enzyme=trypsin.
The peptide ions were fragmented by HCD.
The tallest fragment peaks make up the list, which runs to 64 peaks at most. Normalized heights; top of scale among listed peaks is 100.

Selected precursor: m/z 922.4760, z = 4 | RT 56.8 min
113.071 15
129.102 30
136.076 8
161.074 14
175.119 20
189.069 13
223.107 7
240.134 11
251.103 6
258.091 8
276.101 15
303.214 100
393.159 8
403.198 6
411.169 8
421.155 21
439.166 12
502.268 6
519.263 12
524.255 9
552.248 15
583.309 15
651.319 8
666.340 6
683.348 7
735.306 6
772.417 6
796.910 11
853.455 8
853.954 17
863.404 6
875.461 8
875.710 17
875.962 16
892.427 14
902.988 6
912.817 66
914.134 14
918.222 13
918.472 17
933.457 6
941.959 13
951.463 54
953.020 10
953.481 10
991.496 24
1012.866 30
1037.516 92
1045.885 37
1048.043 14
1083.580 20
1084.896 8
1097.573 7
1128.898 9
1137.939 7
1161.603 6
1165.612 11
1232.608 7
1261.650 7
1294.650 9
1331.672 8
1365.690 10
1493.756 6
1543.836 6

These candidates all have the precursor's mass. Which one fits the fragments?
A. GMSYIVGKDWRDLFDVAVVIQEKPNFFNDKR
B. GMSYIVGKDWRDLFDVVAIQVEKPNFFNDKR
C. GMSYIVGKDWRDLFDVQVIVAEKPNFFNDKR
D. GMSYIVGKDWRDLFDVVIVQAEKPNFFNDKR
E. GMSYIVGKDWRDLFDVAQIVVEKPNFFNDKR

GMSYIVGKDWRDLFDVVIVQAEKPNFFNDKR, option D. b and y ions matched: 23 for A, 25 for B, 26 for C, 32 for D and 23 for E.

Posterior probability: 0.99
What each peak is:
m/z 136.08: imm. Y
m/z 161.07: a2
m/z 175.12: y1
m/z 189.07: b2
m/z 223.11: int SY-CO
m/z 251.10: int SY
m/z 258.09: b3-H2O
m/z 276.10: b3
m/z 303.21: y2
m/z 411.17: a4
m/z 421.16: b4-H2O
m/z 439.17: b4
m/z 519.26: y8(2+)
m/z 524.26: a5
m/z 552.25: b5
m/z 583.31: y9(2+)
m/z 651.32: b6
m/z 683.35: y11(2+)
m/z 735.31: int PNFFND
m/z 796.91: y13(2+)
m/z 853.46: y14(2+)
m/z 853.95: y14(2+) iso1
m/z 875.46: y29(4+)
m/z 875.71: y29(4+) iso1
m/z 875.96: y29(4+) iso2
m/z 892.43: b15(2+)
m/z 902.99: y15(2+)
m/z 912.82: y22(3+)
m/z 918.22: prec-NH3(4+)
m/z 918.47: prec-NH3(4+) iso1
m/z 933.46: b9-H2O
m/z 941.96: b16(2+)
m/z 951.46: b9
m/z 991.50: b17(2+)
m/z 1012.87: y25(3+)
m/z 1037.52: y8
m/z 1045.89: y26(3+)
m/z 1048.04: b18(2+)
m/z 1083.58: y18(2+)
m/z 1097.57: b19(2+)
m/z 1128.90: b29(3+)
m/z 1137.94: y28(3+)
m/z 1161.60: b20(2+)
m/z 1165.61: y9
m/z 1261.65: b22(2+)
m/z 1294.65: y10
m/z 1365.69: y11
m/z 1493.76: y12